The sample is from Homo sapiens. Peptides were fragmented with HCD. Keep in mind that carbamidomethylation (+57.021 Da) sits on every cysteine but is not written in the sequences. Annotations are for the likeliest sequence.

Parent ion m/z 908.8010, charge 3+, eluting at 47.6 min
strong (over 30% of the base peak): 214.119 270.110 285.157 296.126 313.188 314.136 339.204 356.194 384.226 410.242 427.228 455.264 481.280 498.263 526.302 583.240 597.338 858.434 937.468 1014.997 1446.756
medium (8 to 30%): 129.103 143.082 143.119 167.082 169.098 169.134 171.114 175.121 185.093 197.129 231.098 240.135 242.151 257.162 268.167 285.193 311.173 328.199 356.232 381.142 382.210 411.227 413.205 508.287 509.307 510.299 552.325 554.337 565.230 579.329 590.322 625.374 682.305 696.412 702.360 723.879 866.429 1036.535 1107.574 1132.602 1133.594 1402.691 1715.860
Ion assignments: y1-H2O 129.103, a2 143.119, b2 171.114, internal-AAA 214.119, b3 242.151, internal-AVP 268.167, internal-PGD 270.110, internal-AAAA 285.157, a4 285.193, internal-PSE-H2O 296.126, b4 313.188, internal-PSE 314.136, internal-AAVP 339.204, a5 356.232, b5 384.226, internal-PLEA 411.227, internal-VPSE 413.205, b6 455.264, b7-H2O 508.287, internal-PLEAV 510.299, b7 526.302, b8-H2O 579.329, internal-PSEPGD 583.240, y5 590.322, b8 597.338, b9 696.412, y13 2+ 723.879, y16 2+ 858.434, y7 866.429, y8 937.468, y19 2+ 1014.997, y9 1036.535, y10 1107.574, y13 1446.756, y16 1715.860
Possible peptides:
  AVAAAAAAVPSEPGDPLEAVAFEEKEGK	very strong
PTMs: none; Theoretical neutral mass: 2723.3654 Da; Precursor mass error: +5.8 ppm; Protein match: Tyrosine 3-monooxygenase (TH, P07101); Protein positions: 83-110; Measured neutral mass: 2723.381 Da; Stretches of unproven order: A1-V2, P10-E12, P13-D15, P16-E18, F22-E23, E24-K28